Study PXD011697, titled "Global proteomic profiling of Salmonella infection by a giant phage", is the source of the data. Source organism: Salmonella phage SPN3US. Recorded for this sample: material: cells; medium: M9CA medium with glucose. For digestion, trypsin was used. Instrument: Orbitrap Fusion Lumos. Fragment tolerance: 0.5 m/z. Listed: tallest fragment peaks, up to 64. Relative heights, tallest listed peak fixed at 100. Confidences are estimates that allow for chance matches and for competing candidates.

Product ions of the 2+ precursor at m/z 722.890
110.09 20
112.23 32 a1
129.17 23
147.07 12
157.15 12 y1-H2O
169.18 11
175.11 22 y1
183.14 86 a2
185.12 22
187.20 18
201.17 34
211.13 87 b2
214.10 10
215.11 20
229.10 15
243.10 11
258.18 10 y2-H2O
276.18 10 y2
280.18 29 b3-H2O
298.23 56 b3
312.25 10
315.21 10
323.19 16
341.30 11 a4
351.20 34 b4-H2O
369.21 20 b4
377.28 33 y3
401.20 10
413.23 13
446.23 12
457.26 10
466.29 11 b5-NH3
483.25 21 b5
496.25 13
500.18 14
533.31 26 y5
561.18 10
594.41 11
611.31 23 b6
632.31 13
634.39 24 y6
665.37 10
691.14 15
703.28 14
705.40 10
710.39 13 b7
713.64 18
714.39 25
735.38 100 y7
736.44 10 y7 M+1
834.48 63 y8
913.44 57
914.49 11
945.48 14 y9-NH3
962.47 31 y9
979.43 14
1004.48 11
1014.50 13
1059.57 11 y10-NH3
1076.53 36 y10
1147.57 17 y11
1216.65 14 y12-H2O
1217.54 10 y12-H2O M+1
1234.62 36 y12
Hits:
  [Delta:H(2)C(2)]-IASANQVTTGVTTR (likely)